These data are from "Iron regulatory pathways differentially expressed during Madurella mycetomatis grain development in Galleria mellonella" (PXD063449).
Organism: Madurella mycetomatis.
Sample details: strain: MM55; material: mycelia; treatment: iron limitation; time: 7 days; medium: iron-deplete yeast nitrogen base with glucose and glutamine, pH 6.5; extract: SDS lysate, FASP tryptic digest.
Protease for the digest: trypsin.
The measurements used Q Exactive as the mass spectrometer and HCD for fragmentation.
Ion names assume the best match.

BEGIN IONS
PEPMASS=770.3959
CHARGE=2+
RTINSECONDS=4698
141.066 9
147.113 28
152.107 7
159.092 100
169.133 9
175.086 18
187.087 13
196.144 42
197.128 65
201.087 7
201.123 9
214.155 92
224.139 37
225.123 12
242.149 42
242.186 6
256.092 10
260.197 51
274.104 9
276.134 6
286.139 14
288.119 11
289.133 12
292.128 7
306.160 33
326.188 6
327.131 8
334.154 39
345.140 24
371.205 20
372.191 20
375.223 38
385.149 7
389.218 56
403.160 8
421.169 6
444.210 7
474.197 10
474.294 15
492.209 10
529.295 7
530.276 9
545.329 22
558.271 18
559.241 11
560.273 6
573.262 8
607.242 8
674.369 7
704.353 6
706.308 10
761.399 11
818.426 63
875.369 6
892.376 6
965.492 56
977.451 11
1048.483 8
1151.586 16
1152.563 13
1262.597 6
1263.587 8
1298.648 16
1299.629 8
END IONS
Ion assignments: y1 (147.113), imm W (159.092), int(EA) (201.087), a2 (214.155), b2-H2O (224.139), b2-NH3 (225.123), b2 (242.149), y2-H2O (242.186), int(GSE-H2O) (256.092), y2 (260.197), int(GSE) (274.104), int(AVD) (286.139), int(SEA) (288.119), int(FGS) (292.128), int(FW-CO) (306.160), int(FW) (334.154), int(GSEA) (345.140), b3-H2O (371.205), b3-NH3 (372.191), y3 (375.223), b3 (389.218), int(FGSE) (421.169), y4 (474.294), y5 (545.329), b4-NH3 (558.271), y6 (674.369), b5-H2O (704.353), y7 (761.399), y8 (818.426), y9 (965.492), b8-H2O (977.451), b9-H2O (1048.483), y10 (1151.586), b11-H2O (1262.597), y11 (1298.648)
Match: QLFWFGSEAVDLK - confident, 99%
Mods: none; Molecular formula: C74H106N16O20; Matched intensity: 73%; Bonds covered: 11 of 12; Taxon: Madurella mycetomatis; Order not shown by the fragments: Q1-L2